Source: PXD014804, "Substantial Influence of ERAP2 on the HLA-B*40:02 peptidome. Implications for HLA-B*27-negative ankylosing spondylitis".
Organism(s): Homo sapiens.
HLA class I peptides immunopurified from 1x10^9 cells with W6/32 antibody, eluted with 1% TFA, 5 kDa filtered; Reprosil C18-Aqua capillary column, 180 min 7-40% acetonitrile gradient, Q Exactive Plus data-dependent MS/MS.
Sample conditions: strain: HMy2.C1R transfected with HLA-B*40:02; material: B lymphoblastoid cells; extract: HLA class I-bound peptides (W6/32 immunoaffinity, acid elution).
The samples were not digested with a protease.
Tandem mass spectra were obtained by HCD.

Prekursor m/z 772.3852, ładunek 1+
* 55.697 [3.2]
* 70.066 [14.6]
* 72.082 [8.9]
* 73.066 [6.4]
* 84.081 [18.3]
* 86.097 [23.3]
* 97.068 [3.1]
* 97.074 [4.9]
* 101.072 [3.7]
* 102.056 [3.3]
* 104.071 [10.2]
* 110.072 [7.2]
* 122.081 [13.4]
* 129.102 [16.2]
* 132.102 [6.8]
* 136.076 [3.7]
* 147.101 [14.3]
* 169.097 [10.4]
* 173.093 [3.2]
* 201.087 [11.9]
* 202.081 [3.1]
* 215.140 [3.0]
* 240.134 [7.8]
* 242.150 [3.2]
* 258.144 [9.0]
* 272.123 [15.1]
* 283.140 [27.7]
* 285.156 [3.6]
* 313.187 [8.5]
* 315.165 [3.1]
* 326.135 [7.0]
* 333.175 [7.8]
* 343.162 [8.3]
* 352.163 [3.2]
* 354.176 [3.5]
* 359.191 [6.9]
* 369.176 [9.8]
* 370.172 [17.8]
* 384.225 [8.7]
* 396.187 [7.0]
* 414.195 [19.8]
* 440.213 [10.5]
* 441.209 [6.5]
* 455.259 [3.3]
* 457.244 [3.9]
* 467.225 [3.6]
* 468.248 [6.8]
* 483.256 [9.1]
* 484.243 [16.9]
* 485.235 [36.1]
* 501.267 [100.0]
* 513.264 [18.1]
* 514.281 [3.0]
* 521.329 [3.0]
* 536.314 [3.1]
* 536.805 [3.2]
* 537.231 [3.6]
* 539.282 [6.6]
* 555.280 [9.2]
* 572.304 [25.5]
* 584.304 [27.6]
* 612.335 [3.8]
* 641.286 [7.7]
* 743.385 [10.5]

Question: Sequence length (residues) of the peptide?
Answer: Peptide length = 8 residues.

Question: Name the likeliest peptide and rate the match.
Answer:
* AEAPANSL (confidence 99%)

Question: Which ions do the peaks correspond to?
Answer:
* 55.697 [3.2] [?]
* 70.066 [14.6] [imm(P)]
* 72.082 [8.9] [?]
* 73.066 [6.4] [?]
* 84.081 [18.3] [?]
* 86.097 [23.3] [imm(L/I)]
* 97.068 [3.1] [?]
* 97.074 [4.9] [?]
* 101.072 [3.7] [?]
* 102.056 [3.3] [imm(E)]
* 104.071 [10.2] [?]
* 110.072 [7.2] [?]
* 122.081 [13.4] [?]
* 129.102 [16.2] [?]
* 132.102 [6.8] [y1]
* 136.076 [3.7] [?]
* 147.101 [14.3] [?]
* 169.097 [10.4] [?]
* 173.093 [3.2] [a2]
* 201.087 [11.9] [b2]
* 202.081 [3.1] [?]
* 215.140 [3.0] [?]
* 240.134 [7.8] [internal APA]
* 242.150 [3.2] [?]
* 258.144 [9.0] [?]
* 272.123 [15.1] [b3]
* 283.140 [27.7] [internal PAN]
* 285.156 [3.6] [?]
* 313.187 [8.5] [?]
* 315.165 [3.1] [y3-H2O]
* 326.135 [7.0] [?]
* 333.175 [7.8] [y3]
* 343.162 [8.3] [?]
* 352.163 [3.2] [?]
* 354.176 [3.5] [internal APAN]
* 359.191 [6.9] [?]
* 369.176 [9.8] [b4]
* 370.172 [17.8] [internal PANS]
* 384.225 [8.7] [?]
* 396.187 [7.0] [?]
* 414.195 [19.8] [?]
* 440.213 [10.5] [b5]
* 441.209 [6.5] [?]
* 455.259 [3.3] [?]
* 457.244 [3.9] [?]
* 467.225 [3.6] [?]
* 468.248 [6.8] [?]
* 483.256 [9.1] [y5-H2O]
* 484.243 [16.9] [y5-NH3]
* 485.235 [36.1] [?]
* 501.267 [100.0] [y5]
* 513.264 [18.1] [?]
* 514.281 [3.0] [?]
* 521.329 [3.0] [?]
* 536.314 [3.1] [?]
* 536.805 [3.2] [?]
* 537.231 [3.6] [b6-NH3]
* 539.282 [6.6] [?]
* 555.280 [9.2] [y6-NH3]
* 572.304 [25.5] [y6]
* 584.304 [27.6] [?]
* 612.335 [3.8] [?]
* 641.286 [7.7] [b7]
* 743.385 [10.5] [?]

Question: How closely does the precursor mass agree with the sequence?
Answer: theoretical_mz=772.3836; error=+2.1 ppm.

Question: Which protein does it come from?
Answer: Mitochondrial antiviral-signaling protein (MAVS, Q7Z434), residues 287 to 294.